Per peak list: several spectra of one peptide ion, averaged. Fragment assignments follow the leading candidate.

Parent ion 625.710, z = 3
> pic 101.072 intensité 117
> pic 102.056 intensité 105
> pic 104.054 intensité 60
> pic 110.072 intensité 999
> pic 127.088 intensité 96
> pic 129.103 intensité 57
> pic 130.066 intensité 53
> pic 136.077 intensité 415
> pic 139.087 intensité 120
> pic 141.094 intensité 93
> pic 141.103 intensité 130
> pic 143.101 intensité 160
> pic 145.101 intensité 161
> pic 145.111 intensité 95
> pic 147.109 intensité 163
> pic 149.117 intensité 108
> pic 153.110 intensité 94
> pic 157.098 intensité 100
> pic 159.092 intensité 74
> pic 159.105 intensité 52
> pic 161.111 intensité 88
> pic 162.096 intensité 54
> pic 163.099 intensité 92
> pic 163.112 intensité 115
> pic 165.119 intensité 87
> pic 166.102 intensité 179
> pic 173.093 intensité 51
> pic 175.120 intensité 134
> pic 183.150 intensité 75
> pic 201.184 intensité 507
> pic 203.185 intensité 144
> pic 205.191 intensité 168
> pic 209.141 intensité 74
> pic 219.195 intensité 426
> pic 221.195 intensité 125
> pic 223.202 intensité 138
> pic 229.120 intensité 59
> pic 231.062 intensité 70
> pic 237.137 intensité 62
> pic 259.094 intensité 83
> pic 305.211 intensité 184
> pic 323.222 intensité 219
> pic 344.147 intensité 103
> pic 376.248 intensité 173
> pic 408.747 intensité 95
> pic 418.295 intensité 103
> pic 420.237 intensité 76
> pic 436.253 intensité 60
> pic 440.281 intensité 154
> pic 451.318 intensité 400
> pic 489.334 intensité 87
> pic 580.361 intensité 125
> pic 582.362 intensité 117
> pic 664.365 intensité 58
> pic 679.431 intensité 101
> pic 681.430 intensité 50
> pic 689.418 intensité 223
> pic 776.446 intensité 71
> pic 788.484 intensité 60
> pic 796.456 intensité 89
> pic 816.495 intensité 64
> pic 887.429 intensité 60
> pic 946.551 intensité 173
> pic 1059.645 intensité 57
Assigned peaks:
y1+ +K(itraq8)	451.318
y2+ +E	580.361
y3+ +V	679.431
y4+ +H	816.495
y4++	408.747
b1+ +(itraq8)-A	376.248
b2+ +I	489.334
b4+ +AE	689.418
b5+ +S	776.446
b7+ +IG	946.551
b8+ +I	1059.645
imm(E)	102.056
imm(H)	110.072
intact tag	305.211
Candidate: (itraq8)-AIAESIGIHVEK(itraq8)
Reliability: 99%
Share of listed intensity explained: 32%
Backbone bonds with an ion: 9 of 11
Taxon: Escherichia coli

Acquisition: The sample analysed here came from Escherichia coli. The method of fragmentation was HCD.